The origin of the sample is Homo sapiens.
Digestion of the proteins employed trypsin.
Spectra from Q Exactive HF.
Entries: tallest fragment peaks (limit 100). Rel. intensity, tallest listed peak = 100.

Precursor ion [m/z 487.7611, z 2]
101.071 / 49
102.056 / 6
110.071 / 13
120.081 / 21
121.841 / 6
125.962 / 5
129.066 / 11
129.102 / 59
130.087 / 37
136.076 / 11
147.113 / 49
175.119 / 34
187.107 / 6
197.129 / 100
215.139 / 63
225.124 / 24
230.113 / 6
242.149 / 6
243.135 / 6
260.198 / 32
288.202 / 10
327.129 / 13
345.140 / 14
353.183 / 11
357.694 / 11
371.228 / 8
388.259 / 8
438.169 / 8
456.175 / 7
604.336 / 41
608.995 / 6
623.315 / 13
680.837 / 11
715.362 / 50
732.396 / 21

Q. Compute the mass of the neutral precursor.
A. It comes to 973.508 Da, via (m/z − 1.00728) × 2.

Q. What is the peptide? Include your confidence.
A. ELQDTQLK
Chance of being right: 0.99

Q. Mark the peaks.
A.
a2 215.139
y1-18 129.102
y6-17 715.362
imm(Q) 101.071
y1 147.113
y5 604.336
y1-17 130.087
y2 260.198
b2-18 225.124
y6 732.396
internal QDT 345.140
b3-18 353.183
y6-18^2 357.694
y3-17 371.228
y3 388.259
internal TQ 230.113
internal LQ 242.149
a1 102.056
b2 243.135

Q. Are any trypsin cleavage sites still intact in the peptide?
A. No missed sites.

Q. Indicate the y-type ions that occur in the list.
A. y1, y2, y3, y5 and y6.

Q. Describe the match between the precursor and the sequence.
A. The m/z calculates to 487.7613, so the error is -0.4 ppm.